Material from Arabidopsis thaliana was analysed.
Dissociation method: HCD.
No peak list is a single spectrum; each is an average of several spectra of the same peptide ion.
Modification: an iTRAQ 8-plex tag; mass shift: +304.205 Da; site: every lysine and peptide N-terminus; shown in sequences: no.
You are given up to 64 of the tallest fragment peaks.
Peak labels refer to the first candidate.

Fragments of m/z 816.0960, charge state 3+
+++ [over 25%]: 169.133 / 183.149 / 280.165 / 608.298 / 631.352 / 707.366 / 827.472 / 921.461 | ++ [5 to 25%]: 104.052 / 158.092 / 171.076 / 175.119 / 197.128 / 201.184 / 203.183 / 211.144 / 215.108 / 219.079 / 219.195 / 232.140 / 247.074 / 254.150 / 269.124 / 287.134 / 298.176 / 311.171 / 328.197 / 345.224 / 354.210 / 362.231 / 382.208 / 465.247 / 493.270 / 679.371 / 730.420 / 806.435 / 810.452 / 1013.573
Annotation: [(175.119, "y1"), (232.140, "y2"), (345.224, "y3"), (631.352, "y7"), (730.420, "y8"), (827.472, "y9"), (1013.573, "y11"), (362.231, "b1"), (493.270, "b2"), (608.298, "b3"), (707.366, "b4"), (806.435, "b5"), (921.461, "b6"), (158.092, "y1-NH3"), (328.197, "y3-NH3"), (679.371, "a4"), (169.133, "int(VP-CO)"), (183.149, "int(PL-CO)"), (197.128, "int(VP)"), (211.144, "int(PL)"), (219.079, "int(MD-CO)"), (247.074, "int(MD)"), (254.150, "int(PVG)"), (269.124, "int(GNP)"), (280.165, "int(PLS-H2O)"), (287.134, "int(GGAT)"), (298.176, "int(PLS)"), (311.171, "int(PVGG)"), (382.208, "int(GNPL)"), (104.052, "imm. M")]
Potential peptides: {"GMDVVDMGNPLSVPVGGATLGR": "99%"}
Modifications: only the fixed ones; Calculated monoisotopic mass: 2445.2663 Da; Source protein: ATP synthase subunit beta, chloroplastic (atpB, P19366)